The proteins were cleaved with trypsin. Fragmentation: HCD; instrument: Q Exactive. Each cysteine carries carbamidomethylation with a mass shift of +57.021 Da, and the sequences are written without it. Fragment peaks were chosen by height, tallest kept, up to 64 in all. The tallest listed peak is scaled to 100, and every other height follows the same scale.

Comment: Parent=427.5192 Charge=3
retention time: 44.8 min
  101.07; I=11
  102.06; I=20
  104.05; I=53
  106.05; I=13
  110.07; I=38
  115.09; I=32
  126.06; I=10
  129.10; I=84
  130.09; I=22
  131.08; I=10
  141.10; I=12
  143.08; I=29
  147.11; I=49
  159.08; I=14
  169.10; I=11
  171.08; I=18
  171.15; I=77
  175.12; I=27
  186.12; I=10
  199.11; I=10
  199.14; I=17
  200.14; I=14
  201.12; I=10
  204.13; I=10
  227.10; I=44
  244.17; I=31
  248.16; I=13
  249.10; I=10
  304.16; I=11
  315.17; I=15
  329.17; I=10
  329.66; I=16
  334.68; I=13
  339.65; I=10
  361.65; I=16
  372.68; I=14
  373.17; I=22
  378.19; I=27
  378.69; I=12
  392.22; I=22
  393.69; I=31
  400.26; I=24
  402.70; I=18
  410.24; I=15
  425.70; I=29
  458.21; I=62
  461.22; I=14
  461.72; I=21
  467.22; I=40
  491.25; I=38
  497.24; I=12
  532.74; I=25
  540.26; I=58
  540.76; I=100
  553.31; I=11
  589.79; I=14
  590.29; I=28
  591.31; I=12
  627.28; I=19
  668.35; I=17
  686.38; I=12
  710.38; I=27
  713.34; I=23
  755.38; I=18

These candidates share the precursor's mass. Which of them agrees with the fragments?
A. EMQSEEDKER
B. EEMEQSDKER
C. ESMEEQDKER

Answer: C
How many b and y ions does each candidate match? 2 for A, 2 for B and 5 for C.

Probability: 0.99
Annotation: Imm-Q at 101.07; a1 at 102.06; Imm-M at 104.05; y1 at 175.12; y2 at 304.16; y5-H2O²⁺ at 329.17; y5-NH3²⁺ at 329.66; y6-H2O²⁺ at 393.69; y6²⁺ at 402.70; y7-H2O²⁺ at 458.21; y7²⁺ at 467.22; y8²⁺ at 532.74